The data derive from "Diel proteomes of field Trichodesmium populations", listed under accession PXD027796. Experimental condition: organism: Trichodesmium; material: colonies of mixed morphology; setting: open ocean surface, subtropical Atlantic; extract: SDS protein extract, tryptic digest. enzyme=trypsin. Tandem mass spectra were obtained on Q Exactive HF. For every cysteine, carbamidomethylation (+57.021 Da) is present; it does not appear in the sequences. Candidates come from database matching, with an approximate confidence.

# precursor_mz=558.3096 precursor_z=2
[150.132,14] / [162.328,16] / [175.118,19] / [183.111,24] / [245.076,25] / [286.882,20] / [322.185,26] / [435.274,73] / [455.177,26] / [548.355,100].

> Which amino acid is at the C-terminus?
Arginine, R.

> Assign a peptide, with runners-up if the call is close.
[Gln->pyro-Glu]-QVEDIIIFR (98%)

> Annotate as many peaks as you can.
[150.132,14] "?" / [162.328,16] "?" / [175.118,19] "y1" / [183.111,24] "a2" / [245.076,25] "internal ED" / [286.882,20] "?" / [322.185,26] "y2" / [435.274,73] "y3" / [455.177,26] "b4" / [548.355,100] "y4".

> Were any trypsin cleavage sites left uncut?
No missed cleavages.

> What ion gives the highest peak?
Assignment for m/z 548.355: y4, i.e. the last 4 residues (IIFR), charge 1+.

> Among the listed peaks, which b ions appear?
b4.

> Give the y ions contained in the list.
y1, y2, y3 and y4.